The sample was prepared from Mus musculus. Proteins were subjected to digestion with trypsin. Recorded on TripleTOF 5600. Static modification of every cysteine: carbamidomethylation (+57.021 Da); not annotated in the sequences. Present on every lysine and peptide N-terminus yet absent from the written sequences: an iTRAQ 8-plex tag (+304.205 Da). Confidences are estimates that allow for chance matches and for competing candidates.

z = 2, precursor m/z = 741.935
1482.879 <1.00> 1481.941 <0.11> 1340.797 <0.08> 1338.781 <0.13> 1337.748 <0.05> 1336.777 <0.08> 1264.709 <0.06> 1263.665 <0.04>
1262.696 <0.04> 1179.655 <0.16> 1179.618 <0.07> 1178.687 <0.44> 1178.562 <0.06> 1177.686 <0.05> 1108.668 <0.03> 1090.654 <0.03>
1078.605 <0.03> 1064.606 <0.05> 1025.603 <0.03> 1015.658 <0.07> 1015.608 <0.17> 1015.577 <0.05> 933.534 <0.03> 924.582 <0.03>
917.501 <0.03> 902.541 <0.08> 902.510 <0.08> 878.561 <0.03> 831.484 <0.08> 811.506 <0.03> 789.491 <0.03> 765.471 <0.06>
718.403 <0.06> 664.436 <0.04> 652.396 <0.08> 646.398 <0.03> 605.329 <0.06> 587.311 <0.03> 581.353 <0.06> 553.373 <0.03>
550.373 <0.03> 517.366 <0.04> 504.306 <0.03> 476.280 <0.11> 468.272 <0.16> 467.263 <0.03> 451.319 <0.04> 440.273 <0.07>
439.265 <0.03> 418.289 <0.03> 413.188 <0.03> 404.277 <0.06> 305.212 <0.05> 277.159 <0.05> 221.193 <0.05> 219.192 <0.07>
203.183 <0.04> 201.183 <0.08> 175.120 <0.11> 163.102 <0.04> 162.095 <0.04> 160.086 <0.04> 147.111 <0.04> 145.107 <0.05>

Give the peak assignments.
175.12 [y1+], 305.21 [cleaved tag], 440.27 [a1+], 468.27 [b1+], 476.28 [y4+], 553.37 [a2+], 581.35 [b2+], 587.31 [y5-H2O+], 605.33 [y5+], 652.40 [b3+], 718.40 [y6+], 765.47 [b4+], 831.48 [y7+], 878.56 [b5+], 902.54 [y8+], 1015.61 [y9+], 1090.65 [b7-H2O+], 1108.67 [b7+], 1482.88 [precursor+]

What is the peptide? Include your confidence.
YLALLETLSR, 0.90